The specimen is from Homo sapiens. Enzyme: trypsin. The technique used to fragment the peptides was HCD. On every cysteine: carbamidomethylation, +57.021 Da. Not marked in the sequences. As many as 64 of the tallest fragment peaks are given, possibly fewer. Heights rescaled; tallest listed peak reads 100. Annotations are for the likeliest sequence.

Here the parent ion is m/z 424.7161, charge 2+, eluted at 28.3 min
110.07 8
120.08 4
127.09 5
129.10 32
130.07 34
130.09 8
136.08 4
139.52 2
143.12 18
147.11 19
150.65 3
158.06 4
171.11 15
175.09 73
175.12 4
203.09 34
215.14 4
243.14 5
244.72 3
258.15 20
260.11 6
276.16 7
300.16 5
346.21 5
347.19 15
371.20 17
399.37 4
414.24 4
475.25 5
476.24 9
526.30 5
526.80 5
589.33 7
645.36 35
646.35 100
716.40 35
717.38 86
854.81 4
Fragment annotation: y1 +K 147.11; y2 +Q[+0.9840] 276.16; y3 +A 347.19; y4 +E 476.24; y5 +L 589.33; y6 +G 646.35; y7 +A 717.38; b2 +MA 203.09; b3 +G 260.11; y1-18 129.10; y1-17 130.09; y2-18 258.15; a2 175.09; internal GL-28 143.12; internal GL 171.11; internal LE-28 215.14; internal LE 243.14; internal GLE 300.16; internal AGLE 371.20
Proposed peptides:
1. MAGLEAQ[+0.9840]K	near certain
Mods: deamidation on Q7
Formula: C35H61N9O13S
Monoisotopic mass: 847.4110 Da
Precursor mass error: +7.9 ppm
Explained intensity: 74%
Backbone bonds with an ion: 7 of 7
Protein: Tyrosine-protein phosphatase non-receptor type 14 (PTPN14, Q15678)
Measured neutral mass: 847.418 Da